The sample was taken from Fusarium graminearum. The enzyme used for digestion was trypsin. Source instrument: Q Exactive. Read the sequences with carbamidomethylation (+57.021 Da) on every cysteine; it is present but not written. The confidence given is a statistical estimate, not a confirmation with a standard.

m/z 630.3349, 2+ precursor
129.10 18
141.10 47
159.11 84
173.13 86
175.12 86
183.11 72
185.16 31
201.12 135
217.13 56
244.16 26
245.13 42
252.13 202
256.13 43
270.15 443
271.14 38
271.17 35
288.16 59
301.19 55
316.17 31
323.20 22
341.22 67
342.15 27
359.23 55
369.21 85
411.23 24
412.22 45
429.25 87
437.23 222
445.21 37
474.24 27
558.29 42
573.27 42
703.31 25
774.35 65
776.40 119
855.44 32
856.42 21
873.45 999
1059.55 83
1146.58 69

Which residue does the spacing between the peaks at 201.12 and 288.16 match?
Gap: 87.04 | Match: serine (S) | Residue mass: 87.03

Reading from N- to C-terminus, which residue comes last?
Lysine, symbol K.

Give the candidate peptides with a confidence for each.
- ISSVPFAEQGPK: 0.99

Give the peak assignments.
201.12: b2
217.13: int(PF-CO)
245.13: int(PF)
270.15: b3-H2O
288.16: b3
301.19: y3
316.17: int(PFA)
369.21: b4-H2O
412.22: y4-NH3
429.25: y4
437.23: y8^2+
445.21: int(PFAE)
558.29: y5
573.27: int(PFAEQ)
776.40: y7
855.44: y8-H2O
856.42: y8-NH3
873.45: y8
1059.55: y10
1146.58: y11

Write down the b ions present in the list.
b2 and b3.

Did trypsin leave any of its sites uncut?
None present.